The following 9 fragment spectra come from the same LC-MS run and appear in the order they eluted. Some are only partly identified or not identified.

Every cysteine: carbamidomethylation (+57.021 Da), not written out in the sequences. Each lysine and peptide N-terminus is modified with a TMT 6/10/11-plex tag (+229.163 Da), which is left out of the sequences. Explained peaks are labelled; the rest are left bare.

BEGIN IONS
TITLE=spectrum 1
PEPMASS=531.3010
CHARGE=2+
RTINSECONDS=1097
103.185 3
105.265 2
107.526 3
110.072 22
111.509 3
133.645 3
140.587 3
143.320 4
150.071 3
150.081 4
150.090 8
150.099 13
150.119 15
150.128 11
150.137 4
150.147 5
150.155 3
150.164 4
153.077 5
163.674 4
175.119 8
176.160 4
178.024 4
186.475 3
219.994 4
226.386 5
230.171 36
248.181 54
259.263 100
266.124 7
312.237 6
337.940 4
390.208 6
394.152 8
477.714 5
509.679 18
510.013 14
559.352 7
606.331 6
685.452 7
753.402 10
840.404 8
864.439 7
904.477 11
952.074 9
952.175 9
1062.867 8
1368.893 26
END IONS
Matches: no confident match

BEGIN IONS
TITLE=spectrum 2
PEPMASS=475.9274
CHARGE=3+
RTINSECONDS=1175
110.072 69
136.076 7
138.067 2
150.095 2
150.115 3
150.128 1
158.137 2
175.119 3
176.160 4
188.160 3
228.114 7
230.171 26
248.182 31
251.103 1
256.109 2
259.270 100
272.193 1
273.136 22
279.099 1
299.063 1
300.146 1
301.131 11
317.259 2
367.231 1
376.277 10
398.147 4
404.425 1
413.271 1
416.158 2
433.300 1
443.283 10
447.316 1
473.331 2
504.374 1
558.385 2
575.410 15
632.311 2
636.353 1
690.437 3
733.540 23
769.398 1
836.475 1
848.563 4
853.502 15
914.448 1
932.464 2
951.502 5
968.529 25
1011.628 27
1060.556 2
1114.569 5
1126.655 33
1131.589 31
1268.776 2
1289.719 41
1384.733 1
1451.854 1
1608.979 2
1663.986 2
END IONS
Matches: none found

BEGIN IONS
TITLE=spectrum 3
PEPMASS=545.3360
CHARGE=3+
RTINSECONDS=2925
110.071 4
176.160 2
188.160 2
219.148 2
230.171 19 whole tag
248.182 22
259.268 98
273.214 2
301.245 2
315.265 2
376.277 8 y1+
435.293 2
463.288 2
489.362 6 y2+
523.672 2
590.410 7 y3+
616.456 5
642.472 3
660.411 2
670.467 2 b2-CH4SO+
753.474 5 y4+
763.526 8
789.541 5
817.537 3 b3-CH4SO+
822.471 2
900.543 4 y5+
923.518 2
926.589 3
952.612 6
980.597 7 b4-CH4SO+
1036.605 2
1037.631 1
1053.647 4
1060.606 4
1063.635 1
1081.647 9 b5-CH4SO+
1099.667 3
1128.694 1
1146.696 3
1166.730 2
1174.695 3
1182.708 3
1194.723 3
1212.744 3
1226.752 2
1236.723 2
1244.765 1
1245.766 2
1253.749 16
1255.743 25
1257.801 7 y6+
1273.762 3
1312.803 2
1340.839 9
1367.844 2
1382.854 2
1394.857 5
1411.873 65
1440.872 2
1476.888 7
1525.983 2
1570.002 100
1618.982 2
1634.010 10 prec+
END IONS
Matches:
- M(ox)KFYTIK - 90%

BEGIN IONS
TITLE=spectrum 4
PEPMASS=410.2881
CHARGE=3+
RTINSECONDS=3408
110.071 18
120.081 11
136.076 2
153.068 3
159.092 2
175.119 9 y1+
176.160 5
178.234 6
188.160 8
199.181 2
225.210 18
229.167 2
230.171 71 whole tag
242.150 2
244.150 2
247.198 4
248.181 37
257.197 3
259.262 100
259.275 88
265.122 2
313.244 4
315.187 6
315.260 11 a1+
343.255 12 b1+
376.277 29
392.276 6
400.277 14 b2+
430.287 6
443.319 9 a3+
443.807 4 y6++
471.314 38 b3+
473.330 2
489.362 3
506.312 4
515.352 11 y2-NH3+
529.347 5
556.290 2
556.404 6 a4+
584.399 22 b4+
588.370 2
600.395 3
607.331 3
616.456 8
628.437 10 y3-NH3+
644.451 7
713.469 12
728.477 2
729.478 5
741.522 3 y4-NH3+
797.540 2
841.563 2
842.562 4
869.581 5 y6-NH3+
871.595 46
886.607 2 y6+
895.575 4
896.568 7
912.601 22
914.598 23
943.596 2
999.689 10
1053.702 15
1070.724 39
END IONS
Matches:
- LGALIKR - 65%
- anything else - 35%

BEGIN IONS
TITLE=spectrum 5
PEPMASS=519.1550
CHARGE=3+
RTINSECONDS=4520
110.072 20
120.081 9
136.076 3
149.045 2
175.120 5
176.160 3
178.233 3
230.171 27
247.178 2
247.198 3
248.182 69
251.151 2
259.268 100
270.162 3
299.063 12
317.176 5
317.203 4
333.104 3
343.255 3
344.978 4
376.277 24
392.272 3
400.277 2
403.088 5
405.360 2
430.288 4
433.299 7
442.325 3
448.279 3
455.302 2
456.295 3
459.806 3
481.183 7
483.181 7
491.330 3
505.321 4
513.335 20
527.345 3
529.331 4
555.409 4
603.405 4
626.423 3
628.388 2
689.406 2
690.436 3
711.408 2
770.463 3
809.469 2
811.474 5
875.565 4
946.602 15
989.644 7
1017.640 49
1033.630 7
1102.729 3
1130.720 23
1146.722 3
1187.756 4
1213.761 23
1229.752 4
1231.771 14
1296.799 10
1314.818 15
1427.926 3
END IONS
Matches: no reliable match

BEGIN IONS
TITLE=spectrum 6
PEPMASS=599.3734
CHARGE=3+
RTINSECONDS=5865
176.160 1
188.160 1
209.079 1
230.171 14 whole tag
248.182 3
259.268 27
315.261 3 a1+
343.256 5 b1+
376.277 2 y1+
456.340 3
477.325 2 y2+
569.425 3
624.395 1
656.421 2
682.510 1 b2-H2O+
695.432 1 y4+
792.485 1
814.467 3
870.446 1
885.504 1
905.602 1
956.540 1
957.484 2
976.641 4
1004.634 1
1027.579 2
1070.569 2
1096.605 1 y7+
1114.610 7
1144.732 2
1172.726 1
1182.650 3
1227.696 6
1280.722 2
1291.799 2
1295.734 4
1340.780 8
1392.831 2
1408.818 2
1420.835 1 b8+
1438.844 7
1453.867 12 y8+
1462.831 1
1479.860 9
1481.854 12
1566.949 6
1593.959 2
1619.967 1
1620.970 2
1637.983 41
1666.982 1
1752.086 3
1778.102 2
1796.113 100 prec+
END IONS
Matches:
- IKQICFATK - 60%
- anything else - 40%

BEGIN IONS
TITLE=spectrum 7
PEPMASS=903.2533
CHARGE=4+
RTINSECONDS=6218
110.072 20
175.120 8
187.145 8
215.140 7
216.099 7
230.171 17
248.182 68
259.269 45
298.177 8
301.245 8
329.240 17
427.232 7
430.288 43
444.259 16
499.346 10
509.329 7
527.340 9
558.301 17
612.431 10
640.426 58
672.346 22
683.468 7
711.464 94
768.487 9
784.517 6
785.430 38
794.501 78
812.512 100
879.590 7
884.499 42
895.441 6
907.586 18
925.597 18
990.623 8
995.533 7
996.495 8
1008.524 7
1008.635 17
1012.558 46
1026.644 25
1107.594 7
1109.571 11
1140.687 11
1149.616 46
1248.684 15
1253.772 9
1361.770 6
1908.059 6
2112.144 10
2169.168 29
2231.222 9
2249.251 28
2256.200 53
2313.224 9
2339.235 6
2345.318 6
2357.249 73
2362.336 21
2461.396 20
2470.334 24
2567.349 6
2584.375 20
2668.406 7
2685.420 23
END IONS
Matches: not identified

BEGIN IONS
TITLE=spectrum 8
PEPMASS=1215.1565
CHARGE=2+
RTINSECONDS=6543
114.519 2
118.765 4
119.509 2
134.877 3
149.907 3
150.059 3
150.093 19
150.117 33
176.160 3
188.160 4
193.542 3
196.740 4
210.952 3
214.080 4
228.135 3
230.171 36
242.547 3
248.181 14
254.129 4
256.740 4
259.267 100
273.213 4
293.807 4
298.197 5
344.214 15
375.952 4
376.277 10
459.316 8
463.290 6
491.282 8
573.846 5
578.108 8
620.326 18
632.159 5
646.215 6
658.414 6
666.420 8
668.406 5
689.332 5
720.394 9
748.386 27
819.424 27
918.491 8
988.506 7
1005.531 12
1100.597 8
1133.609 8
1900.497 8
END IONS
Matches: unassigned

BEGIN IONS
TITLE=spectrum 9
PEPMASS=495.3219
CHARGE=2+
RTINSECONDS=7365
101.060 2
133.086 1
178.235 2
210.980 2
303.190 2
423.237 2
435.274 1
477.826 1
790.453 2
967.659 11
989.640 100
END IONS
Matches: not identified

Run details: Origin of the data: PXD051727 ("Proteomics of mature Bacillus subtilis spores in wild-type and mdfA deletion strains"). The sample is from Bacillus subtilis PY79. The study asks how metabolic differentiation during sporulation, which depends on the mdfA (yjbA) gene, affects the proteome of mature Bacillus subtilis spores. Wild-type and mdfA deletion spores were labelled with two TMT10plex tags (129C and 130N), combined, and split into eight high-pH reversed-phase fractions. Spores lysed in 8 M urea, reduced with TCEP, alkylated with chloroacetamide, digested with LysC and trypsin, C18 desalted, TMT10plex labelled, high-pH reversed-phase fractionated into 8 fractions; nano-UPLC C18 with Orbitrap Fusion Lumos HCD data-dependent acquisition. Recorded for this sample: strain: PY79; material: mature spores; extract: high pH reversed-phase peptide fraction; fraction: 8. Enzyme used for proteolysis: trypsin.